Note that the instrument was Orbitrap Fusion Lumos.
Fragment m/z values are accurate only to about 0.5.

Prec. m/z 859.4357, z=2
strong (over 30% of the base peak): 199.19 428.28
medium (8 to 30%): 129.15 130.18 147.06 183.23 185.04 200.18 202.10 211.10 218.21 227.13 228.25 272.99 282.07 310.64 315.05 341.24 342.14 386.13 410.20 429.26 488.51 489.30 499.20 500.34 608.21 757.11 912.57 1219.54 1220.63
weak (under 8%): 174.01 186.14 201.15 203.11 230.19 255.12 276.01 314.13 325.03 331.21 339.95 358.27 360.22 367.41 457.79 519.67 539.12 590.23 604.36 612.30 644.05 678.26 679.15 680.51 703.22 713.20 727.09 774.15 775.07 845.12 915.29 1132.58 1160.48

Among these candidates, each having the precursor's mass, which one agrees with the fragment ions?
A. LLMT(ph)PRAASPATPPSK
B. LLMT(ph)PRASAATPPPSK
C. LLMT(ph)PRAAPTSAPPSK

Best fit: C

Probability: 0.90
Matched peaks: 428.28 [y4]; 199.19 [a2]; 499.20 [y5]; 227.13 [b2]; 147.06 [y1]; 429.26 [y4 isotope]; 608.21 [a5]; 129.15 [y1-H2O]; 410.20 [y4-H2O]; 500.34 [y5 isotope]; 1219.54 [b11]; 1220.63 [b11 isotope]; 1132.58 [b10]; 331.21 [y3]; 539.12 [b4]; 590.23 [y12 2+]; 358.27 [b3]; 314.13 [y3-NH3]